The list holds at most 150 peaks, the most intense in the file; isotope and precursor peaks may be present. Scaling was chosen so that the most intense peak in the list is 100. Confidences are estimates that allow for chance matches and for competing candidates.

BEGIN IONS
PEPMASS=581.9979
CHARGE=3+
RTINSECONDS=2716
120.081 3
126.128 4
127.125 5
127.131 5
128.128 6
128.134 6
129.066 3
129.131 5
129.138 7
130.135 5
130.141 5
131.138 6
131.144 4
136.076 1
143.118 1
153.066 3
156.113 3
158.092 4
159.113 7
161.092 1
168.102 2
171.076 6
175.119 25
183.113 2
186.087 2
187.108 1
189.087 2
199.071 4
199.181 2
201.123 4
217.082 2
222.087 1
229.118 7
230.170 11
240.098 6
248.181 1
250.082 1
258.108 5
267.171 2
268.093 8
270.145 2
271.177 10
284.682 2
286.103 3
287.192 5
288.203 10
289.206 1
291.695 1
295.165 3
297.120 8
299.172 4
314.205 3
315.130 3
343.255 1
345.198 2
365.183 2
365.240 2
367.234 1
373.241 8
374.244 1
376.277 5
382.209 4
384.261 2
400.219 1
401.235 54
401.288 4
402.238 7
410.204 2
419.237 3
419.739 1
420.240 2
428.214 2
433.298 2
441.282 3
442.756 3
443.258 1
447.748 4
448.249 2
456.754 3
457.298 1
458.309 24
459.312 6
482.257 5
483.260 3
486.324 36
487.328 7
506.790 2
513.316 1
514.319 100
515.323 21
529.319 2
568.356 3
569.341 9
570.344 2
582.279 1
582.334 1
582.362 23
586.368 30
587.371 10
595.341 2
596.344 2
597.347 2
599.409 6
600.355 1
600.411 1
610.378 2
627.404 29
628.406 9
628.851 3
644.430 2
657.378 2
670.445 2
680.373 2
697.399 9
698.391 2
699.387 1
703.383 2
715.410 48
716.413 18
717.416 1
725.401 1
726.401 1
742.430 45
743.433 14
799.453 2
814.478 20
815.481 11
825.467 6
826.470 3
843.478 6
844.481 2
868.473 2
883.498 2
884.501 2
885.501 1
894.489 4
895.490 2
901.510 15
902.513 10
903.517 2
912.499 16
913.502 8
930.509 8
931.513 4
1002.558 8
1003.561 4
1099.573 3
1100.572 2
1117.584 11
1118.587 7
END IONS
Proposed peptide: [+229.1629]-GNLLDTSVEQGLIR
Est. probability: 99%
Mods: a TMT 6/10/11-plex tag on the N-terminus
Chemical formula: C72[13C]4H131N20[15N]O25
Theoretical neutral mass: 1742.9730 Da
Matched intensity: 83%
Backbone bonds with an ion: 13 of 13
Residues the ladder does not order: none
Assignments: 126.128 reporter, 127.125 reporter, 127.131 reporter, 128.128 reporter, 128.134 reporter, 129.131 reporter, 129.138 reporter, 130.135 reporter, 130.141 reporter, 131.138 reporter, 131.144 reporter, 158.092 y1-NH3, 159.113 internal SV-CO, 161.092 internal TS-CO, 171.076 internal TS-H2O, 175.119 y1, 186.087 internal QG, 187.108 internal SV, 189.087 internal TS, 199.071 internal DT-H2O, 201.123 internal LD-CO, 217.082 internal DT, 229.118 internal LD, 230.170 cleaved tag, 240.098 internal EQ-H2O, 258.108 internal EQ, 271.177 y2-NH3, 287.192 b1, 288.203 y2, 289.206 y2 isotope, 297.120 internal EQG-H2O, 299.172 internal QGL, 315.130 internal EQG, 373.241 a2, 374.244 a2 isotope, 384.261 y3-NH3, 401.235 b2, 401.288 y3, 402.238 b2 isotope, 428.214 internal EQGL, 441.282 y4-NH3, 458.309 y4, 459.312 y4 isotope, 486.324 a3, 487.328 a3 isotope, 514.319 b3, 515.323 b3 isotope, 569.341 y5-NH3, 570.344 y5-NH3 isotope, 586.368 y5, 587.371 y5 isotope, 599.409 a4, 600.411 a4 isotope, 610.378 b4-NH3, 627.404 b4, 628.406 b4 isotope, 697.399 y6-H2O, 715.410 y6, 716.413 y6 isotope, 717.416 y6 2nd isotope, 725.401 b5-NH3, 742.430 b5, 743.433 b5 isotope, 814.478 y7, 815.481 a6, 825.467 b6-H2O, 826.470 b6-H2O isotope, 843.478 b6, 844.481 b6 isotope, 883.498 y8-H2O, 901.510 y8, 902.513 a7, 903.517 a7 isotope, 912.499 b7-H2O, 913.502 b7-H2O isotope, 930.509 b7, 931.513 b7 isotope, 1002.558 y9, 1003.561 y9 isotope, 1099.573 y10-H2O, 1100.572 y10-H2O isotope, 1117.584 y10, 1118.587 y10 isotope

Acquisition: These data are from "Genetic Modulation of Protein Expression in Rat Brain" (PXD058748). Sample: Rattus norvegicus. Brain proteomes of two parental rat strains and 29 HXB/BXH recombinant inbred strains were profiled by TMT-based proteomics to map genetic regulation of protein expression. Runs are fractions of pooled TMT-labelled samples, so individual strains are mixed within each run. Recorded for this sample: material: whole brain. Enzyme: trypsin. MS2 spectra: HCD, acquired on Orbitrap Fusion.